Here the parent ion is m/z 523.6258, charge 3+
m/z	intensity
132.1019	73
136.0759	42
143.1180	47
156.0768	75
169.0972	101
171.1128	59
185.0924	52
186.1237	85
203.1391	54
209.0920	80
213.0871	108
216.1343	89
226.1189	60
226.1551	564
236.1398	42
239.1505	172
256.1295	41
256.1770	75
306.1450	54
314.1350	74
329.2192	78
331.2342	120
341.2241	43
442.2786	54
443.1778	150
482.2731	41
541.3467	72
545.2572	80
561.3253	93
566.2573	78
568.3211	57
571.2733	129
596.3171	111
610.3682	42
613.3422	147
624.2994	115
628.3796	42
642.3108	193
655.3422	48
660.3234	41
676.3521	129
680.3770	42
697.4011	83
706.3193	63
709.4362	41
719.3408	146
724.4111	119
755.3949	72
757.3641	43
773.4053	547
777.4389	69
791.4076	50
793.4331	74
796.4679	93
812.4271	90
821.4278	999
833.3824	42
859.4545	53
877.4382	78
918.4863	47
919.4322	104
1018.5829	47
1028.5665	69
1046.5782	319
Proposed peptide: VKKNAPASPDTEKAL
Confidence: 0.99
Not ruled out: none
Matched intensity: 18%; Cleavages seen: 8 of 14; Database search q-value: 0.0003; Organism: Caenorhabditis elegans
Assigned peaks:
* 132.1019 = y1
* 203.1391 = y2
* 331.2342 = y3
* 561.3253 = y5
* 676.3521 = y6
* 773.4053 = y7
* 541.3467 = b5
* 709.4362 = b7
* 796.4679 = b8
* 755.3949 = y7-H2O

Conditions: The sample under study is from Caenorhabditis elegans. Sample conditions: strain: syp-4::ha(ie29); gfp::cosa-1(meIs8); genotype: HA-tagged SYP-4, GFP-tagged COSA-1; material: meiotic nuclei from germline; time: young adult (48 hours after L1); medium: peptone-enriched nematode growth medium with E. coli OP50; treatment: bait: anti-HA antibody (SYP-4::HA); extract: anti-HA immunoprecipitation, in-gel digestion. Protease for the digest: chymotrypsin.